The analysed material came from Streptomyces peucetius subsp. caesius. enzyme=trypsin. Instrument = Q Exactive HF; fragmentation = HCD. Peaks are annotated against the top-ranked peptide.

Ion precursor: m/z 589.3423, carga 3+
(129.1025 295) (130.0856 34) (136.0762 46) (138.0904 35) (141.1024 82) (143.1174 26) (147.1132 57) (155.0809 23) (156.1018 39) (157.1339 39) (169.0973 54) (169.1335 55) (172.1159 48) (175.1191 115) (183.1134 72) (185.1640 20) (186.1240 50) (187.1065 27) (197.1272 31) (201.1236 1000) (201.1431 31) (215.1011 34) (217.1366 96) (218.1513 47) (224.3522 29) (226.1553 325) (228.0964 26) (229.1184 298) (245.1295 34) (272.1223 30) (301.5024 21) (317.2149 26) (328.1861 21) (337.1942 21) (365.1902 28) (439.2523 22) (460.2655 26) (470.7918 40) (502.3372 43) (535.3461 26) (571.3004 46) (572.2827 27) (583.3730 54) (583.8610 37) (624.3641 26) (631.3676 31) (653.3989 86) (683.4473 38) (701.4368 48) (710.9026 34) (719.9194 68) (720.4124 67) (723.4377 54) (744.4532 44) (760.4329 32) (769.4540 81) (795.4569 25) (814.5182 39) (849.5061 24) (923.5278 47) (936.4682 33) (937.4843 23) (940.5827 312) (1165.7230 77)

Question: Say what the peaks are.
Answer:
mz,ion
147.1132,y(1) +K
218.1513,y(2) +A
317.2149,y(3) +V
502.3372,y(4) +K[Carbamidomethyl]
631.3676,y(5) +E
744.4532,y(6) +L
940.5827,y(8) +PV
470.7918,y(8)²⁺
1165.7230,y(10) +PK
583.3730,y(10)²⁺
719.9194,y(13)²⁺ +DGT
769.4540,y(14)²⁺ +V
229.1184,b(2) +DL
328.1861,b(3) +V
129.1025,y(1)-H2O
130.0856,y(1)-NH3
653.3989,y(12)-H2O²⁺
710.9026,y(13)-H2O²⁺
760.4329,y(14)-H2O²⁺
201.1236,a(2)
169.1335,internal PV-CO
187.1065,internal VD-CO
197.1272,internal PV
215.1011,internal VD
226.1553,internal PK
272.1223,internal VDG
439.2523,internal PVLE
723.4377,internal PVLEK[Carbamidomethyl]V

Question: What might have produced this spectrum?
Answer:
* DLVDGTPKPVLEK[Carbamidomethyl]VAK, fairly high, 90%